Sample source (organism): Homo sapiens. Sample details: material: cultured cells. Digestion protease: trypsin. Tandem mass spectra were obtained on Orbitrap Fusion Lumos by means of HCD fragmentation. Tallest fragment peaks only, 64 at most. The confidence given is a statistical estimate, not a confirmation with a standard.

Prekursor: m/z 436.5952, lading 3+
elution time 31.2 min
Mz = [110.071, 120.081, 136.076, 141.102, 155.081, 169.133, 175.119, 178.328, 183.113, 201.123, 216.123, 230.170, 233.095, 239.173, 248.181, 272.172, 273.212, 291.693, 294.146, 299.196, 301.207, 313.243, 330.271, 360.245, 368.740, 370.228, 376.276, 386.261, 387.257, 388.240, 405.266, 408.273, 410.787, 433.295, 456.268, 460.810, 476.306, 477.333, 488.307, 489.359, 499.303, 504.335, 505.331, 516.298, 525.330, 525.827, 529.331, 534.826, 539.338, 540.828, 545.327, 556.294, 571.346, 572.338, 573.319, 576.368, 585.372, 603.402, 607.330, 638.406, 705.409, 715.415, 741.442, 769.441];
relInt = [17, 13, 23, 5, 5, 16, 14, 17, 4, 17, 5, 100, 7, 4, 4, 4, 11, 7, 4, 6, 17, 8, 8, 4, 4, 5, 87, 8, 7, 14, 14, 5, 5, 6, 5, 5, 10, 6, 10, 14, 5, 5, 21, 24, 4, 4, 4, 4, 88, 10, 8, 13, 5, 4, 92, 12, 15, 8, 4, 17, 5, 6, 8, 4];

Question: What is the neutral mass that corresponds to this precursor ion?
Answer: First m/z − 1.00728, then × 3: 1306.764 Da.

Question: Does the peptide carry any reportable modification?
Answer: Yes, a TMT 6/10/11-plex tag on the N-terminus and a TMT 6/10/11-plex tag on K8.

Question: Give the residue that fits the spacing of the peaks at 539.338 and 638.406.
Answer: The step is 99.068; valine (V) has residue mass 99.068 and matches it.

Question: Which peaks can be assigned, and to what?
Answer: 376.28 (y1 +K(+229.16)), 539.34 (y2 +Y), 638.41 (y3 +V), 301.21 (b1 +(+229.16)-A), 388.24 (b2 +S), 516.30 (b3 +Q), 573.32 (b4 +G), 769.44 (b6 +PV), 370.23 (b2-H2O), 556.29 (b4-NH3), 273.21 (a1), 360.25 (a2), 488.31 (a3), 545.33 (a4), 741.44 (a6), 155.08 (internal-GP), 136.08 (Y immonium), 230.17 (intact tag)

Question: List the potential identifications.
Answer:
1) (+229.16)-ASQGPVYK(+229.16) - almost certain

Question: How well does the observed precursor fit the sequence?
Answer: The error is -1.0 ppm relative to the theoretical m/z of 436.5956.

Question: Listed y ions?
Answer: y1, y2 and y3.

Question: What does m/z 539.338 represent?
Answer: The ion at m/z 539.338 is y2, corresponding to the last 2 residues (YK), charge 1+.